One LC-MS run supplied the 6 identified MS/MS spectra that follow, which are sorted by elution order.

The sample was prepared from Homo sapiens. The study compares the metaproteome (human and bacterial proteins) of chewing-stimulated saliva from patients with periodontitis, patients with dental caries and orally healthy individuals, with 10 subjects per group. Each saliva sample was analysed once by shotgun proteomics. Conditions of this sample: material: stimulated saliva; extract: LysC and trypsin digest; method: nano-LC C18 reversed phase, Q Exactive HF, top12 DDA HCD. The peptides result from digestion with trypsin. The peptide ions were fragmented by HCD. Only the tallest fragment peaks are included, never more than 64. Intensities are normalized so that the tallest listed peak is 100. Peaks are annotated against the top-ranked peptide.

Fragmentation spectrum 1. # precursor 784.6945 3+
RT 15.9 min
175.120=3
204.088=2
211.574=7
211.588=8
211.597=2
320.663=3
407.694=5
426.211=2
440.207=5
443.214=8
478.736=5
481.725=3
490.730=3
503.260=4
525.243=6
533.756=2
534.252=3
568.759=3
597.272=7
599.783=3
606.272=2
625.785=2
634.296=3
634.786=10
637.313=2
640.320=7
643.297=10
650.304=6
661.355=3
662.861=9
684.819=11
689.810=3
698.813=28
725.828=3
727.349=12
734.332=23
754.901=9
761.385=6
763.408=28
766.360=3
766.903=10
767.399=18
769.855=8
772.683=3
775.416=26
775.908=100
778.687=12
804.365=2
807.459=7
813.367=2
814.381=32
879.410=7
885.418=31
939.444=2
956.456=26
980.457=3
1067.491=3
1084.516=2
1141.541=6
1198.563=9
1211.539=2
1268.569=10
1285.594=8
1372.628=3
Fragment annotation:
175.120 y1
503.260 y4
640.320 y5
320.663 y5++
727.349 y6
814.381 y7
407.694 y7++
885.418 y8
443.214 y8++
956.456 y9
478.736 y9++
1084.516 y10
1141.541 y11
1198.563 y12
599.783 y12++
1285.594 y13
643.297 y13++
1372.628 y14
650.304 b6
879.410 b8
440.207 b8++
980.457 b9
490.730 b9++
1067.491 b10
534.252 b10++
1211.539 b12
606.272 b12++
1268.569 b13
634.786 b13++
698.813 b14++
734.332 b15++
769.855 b16++
813.367 b17++
939.444 y9-NH3
533.756 y10-H2O++
634.296 y13-H2O++
481.725 b9-H2O++
525.243 b10-H2O++
568.759 b11-H2O++
597.272 b12-H2O++
625.785 b13-H2O++
689.810 b14-H2O++
725.828 b15-NH3++
804.365 b17-H2O++
778.687 precursor-H2O+++
Top hit: (pyro)-QSGTRHTQTSSGGQAASSHEQAR
P(correct): 0.99
Molecular formula: C91H146N36O38
Precursor error: +0.8 ppm
Bonds covered: 14 of 22
Source protein: Filaggrin (FLG, P20930)
Taxon: Homo sapiens
Measured neutral mass: 2351.062 Da

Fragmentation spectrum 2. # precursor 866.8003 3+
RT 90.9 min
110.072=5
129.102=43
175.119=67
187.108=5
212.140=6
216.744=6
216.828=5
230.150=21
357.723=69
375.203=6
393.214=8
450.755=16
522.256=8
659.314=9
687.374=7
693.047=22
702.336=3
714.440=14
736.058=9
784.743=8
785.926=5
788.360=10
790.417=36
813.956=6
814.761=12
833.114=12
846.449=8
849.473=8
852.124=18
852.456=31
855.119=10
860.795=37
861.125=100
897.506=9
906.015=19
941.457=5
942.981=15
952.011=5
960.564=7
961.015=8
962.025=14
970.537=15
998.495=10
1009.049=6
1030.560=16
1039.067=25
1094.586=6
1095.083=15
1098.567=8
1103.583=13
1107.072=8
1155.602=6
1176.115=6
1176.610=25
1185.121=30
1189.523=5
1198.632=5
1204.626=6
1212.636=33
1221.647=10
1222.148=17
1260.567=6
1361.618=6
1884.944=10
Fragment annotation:
175.119 y1
714.440 y6
357.723 y6++
450.755 y8++
813.956 y14++
849.473 y15++
906.015 y16++
970.537 y17++
1039.067 y18++
1103.583 y19++
736.058 y19+++
1185.121 y20++
790.417 y20+++
833.114 y21+++
230.150 b2
393.214 b3
522.256 b4
659.314 b5
788.360 b6
1884.944 b16
942.981 b16++
1212.636 b21++
897.506 y16-NH3++
962.025 y17-NH3++
1030.560 y18-NH3++
1094.586 y19-H2O++
1095.083 y19-NH3++
1176.115 y20-H2O++
1176.610 y20-NH3++
212.140 b2-H2O
375.203 b3-H2O
860.795 precursor-H2O+++
861.125 precursor-NH3+++
110.072 immonium H
Top hit: TKYEHELALRQTVEADVNGLRR
P(correct): 0.90
Molecular formula: C111H184N36O36
Precursor error: +4.5 ppm
Bonds covered: 11 of 21
Source protein: Keratin, type I cytoskeletal 16 (KRT16, P08779)
Taxon: Homo sapiens
Measured neutral mass: 2597.379 Da

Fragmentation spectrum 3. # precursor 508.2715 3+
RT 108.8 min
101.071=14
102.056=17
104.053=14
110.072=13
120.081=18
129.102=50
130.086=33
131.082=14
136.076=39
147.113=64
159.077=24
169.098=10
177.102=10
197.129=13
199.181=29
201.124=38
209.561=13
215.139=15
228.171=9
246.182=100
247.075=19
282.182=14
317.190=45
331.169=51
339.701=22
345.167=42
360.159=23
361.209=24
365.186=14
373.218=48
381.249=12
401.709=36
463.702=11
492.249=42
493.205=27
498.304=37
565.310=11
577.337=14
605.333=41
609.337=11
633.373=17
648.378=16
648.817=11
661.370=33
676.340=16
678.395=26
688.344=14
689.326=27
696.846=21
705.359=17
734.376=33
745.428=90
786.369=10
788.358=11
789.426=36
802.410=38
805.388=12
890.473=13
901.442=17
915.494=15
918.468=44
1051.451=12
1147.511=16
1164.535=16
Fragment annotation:
147.113 y1
246.182 y2
361.209 y3
492.249 y4
605.333 y5
734.376 y6
648.817 y10++
705.359 y11++
498.304 b4
661.370 b5
789.426 b6
918.468 b7
129.102 y1-H2O
130.086 y1-NH3
228.171 y2-H2O
696.846 y11-NH3++
901.442 b7-NH3
199.181 a2
633.373 a5
890.473 a7
360.159 internal LMN(deam)
101.071 immonium Q
102.056 immonium E
104.053 immonium M
136.076 immonium Y
Top hit: LLRDYQELMN(deam)VK
P(correct): 0.99
Molecular formula: C67H111N17O21S
Precursor error: +4.3 ppm
Bonds covered: 10 of 11
Measured neutral mass: 1521.793 Da

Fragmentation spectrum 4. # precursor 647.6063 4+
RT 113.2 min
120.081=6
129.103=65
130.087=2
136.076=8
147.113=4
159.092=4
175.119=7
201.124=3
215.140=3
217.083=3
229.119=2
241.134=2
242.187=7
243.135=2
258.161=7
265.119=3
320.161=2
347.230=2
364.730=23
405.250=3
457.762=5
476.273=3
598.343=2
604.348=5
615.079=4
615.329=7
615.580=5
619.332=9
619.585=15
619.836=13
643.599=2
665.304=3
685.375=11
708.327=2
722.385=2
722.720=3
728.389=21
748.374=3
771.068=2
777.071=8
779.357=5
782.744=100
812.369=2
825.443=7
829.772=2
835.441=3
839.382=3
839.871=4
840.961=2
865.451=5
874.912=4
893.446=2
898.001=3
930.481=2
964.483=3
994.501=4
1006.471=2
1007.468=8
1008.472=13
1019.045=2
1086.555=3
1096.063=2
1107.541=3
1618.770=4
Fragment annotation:
175.119 y1
364.730 y6++
457.762 y8++
615.329 y11++
604.348 y16+++
685.375 y18+++
728.389 y19+++
782.744 y20+++
825.443 y21+++
619.332 y21++++
242.187 b2
405.250 b3
930.481 b16++
598.343 y5-NH3
840.961 y15-NH3++
1019.045 y18-NH3++
201.124 internal VE-CO
215.140 internal EL-CO
229.119 internal VE
243.135 internal EL
136.076 immonium Y
619.585 y21++++ isotope
619.836 y21++++ 2nd isotope
Top hit: LKYENELALRQSVEADINGLRR
P(correct): 0.90
Molecular formula: C111H187N35O36
Precursor error: +3.2 ppm
Bonds covered: 9 of 21
Source protein: Keratin, type I cytoskeletal 13 (KRT13, P13646)
Taxon: Homo sapiens
Measured neutral mass: 2586.396 Da

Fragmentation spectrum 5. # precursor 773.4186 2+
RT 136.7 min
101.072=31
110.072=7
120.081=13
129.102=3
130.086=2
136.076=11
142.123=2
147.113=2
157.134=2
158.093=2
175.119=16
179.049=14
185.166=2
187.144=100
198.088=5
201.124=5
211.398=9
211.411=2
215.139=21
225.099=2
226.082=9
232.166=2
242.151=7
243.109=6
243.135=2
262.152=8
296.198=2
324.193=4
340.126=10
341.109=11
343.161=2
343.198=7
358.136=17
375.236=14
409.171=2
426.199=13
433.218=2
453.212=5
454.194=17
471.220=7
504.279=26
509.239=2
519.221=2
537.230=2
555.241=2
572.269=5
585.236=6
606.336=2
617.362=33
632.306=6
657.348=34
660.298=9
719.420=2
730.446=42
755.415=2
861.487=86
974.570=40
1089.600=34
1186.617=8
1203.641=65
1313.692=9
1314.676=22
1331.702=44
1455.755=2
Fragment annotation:
175.119 y1
262.152 y2
375.236 y3
504.279 y4
617.362 y5
730.446 y6
861.487 y7
974.570 y8
1089.600 y9
1203.641 y10
1331.702 y11
215.139 b2
343.198 b3
572.269 b5
158.093 y1-NH3
1186.617 y10-NH3
1313.692 y11-H2O
1314.676 y11-NH3
657.348 y11-H2O++
555.241 b5-NH3
187.144 a2
201.124 internal LS
242.151 internal IQ
243.109 internal QN
243.135 internal LQ(deam)
343.161 internal NDI
358.136 internal QND
471.220 internal IQND
101.072 immonium Q
Top hit: TIQNDIMLLQ(deam)LSR
P(correct): 0.99
Molecular formula: C66H116N18O22S
Precursor error: -0.4 ppm
Bonds covered: 11 of 12
Source protein: Cathepsin G (CTSG, P08311)
Taxon: Homo sapiens
Measured neutral mass: 1544.823 Da

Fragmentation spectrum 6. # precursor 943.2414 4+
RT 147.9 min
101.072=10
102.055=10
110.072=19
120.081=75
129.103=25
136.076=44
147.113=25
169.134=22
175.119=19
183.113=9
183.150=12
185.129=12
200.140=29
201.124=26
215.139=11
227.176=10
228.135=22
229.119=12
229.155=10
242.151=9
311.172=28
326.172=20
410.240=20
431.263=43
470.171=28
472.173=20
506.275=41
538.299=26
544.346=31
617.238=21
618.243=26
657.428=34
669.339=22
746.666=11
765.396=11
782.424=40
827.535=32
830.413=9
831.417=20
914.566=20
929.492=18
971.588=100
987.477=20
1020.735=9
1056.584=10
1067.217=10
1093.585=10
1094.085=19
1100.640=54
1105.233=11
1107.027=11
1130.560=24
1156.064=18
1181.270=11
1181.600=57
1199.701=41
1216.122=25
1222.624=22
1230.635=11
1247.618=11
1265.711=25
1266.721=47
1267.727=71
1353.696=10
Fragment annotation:
147.113 y1
431.263 y4
544.346 y5
657.428 y6
827.535 y8
914.566 y9
971.588 y10
1100.640 y11
1199.701 y12
1093.585 y20++
311.172 b3
410.240 b4
538.299 b5
669.339 b6
782.424 b7
929.492 b8
1130.560 b10
1156.064 b20++
129.103 y1-H2O
765.396 b7-NH3
169.134 a2
200.140 internal VQ-CO
201.124 internal LD-CO
227.176 internal LL
228.135 internal VQ
229.119 internal LD
326.172 internal PLD
101.072 immonium Q
102.055 immonium E
120.081 immonium F
1094.085 y20++ isotope
Top hit: PVNVQMLFSNPLDEPVRDC(cam)VLM(ox)VEGSGLLLGNLK
P(correct): 0.99
Molecular formula: C165H273N43O51S3
Precursor error: +3.0 ppm
Bonds covered: 18 of 33
Source protein: Protein-glutamine gamma-glutamyltransferase E (TGM3, Q08188)
Taxon: Homo sapiens
Measured neutral mass: 3768.936 Da